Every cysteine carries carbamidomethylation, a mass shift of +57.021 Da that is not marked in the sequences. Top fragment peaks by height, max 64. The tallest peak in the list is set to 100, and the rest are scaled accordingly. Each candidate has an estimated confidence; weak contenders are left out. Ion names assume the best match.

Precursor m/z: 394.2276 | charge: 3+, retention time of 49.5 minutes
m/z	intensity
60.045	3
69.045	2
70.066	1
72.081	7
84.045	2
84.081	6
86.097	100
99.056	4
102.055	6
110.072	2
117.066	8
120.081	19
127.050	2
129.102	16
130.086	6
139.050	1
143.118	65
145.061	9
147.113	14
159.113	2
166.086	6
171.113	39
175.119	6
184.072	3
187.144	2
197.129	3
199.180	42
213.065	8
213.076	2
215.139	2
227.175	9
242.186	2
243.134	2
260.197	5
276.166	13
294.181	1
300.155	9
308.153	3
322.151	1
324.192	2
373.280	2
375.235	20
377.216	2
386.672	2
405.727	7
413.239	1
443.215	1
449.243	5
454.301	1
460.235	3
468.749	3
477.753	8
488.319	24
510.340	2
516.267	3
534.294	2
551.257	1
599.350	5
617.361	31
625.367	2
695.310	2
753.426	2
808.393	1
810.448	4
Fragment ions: 147.11 y1; 260.20 y2; 373.28 y3; 187.14 y3^2; 510.34 y4; 625.37 y5; 753.43 y7; 377.22 y7^2; 810.45 y8; 405.73 y8^2; 449.24 y9^2; 477.75 y10^2; 534.29 y11^2; 227.18 b2; 808.39 b9; 129.10 y1-H2O; 130.09 y1-NH3; 242.19 y2-H2O; 468.75 y10-H2O^2; 199.18 a2; 60.05 S immonium; 84.08 K-NH3 immonium; 86.10 L/I immonium; 110.07 H immonium
Plausible peptides:
1. LLGSGGADHLIK (99%)
Modifications: none
Elemental formula: C52H89N15O16
Calculated mass: 1179.6612 Da
Mass error: -0.2 ppm
Share of listed intensity explained: 43%
Protein: Uncharacterized protein (CNAG_05219, J9VPG3)
Measured neutral mass: 1179.661 Da
Stretches of unproven order: G6-A7

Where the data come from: Material from Cryptococcus neoformans VNI was analysed. Sample conditions: strain: clinical isolate 2807 (VNI); material: cytoplasmic protein extract of yeast cells; medium: minimal medium. Proteins were cut into peptides with trypsin. Instrument | Q Exactive HF.